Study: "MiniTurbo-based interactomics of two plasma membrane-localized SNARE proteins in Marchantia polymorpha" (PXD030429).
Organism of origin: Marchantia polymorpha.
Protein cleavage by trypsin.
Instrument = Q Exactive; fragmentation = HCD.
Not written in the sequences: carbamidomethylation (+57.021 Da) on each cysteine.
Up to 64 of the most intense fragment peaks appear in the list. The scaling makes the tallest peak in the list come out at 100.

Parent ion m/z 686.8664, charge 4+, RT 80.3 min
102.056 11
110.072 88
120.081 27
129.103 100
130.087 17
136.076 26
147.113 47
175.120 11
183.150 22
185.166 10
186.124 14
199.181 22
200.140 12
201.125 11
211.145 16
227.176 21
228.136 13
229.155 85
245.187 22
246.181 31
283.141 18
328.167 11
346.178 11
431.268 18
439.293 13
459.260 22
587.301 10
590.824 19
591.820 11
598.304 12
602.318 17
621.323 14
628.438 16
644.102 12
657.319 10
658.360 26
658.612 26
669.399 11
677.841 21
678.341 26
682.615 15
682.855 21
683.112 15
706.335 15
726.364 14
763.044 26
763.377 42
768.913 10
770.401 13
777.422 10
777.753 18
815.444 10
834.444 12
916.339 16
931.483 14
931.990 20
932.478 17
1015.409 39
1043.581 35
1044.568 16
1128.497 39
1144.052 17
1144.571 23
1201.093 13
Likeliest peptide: DGKNIELLGHYNPLHGENDLGIVVK - 99%
Molecular formula: C122H194N34O38
Calculated mass: 2743.4293 Da
Precursor mass error: +2.6 ppm
Cleavages seen: 15 of 24
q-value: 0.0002
Peak assignments: y1-18 (129.103), H immonium (110.072), y2-17 (229.155), y1 (147.113), b21(3+) iso1 (763.377), y10 (1043.581), y2 (246.181), b12(2+) iso1 (678.341), b21(3+) (763.044), Y immonium (136.076), int LL-28 (199.181), int PL-28 (183.150), b12(2+) (677.841), int LL (227.176), y17(2+) iso1 (931.990), y11(2+) (590.824), y21(3+) iso1 (777.753), b3-18 (283.141), b21(2+) (1144.052), y16(3+) (602.318), y1-17 (130.087), int PL (211.145), y19(2+) (1044.568), y6 (628.438), b19(3+) (706.335), p-17(4+) (682.615), y17(3+) (621.323), int GK (186.124), y17(2+) (931.483), b13(2+) (726.364), b7 (770.401), int NI (228.136), int NI-28 (200.140), y15(2+) (834.444), E immonium (102.056), b6 (657.319), y21(3+) (777.422), y22(3+) (815.444)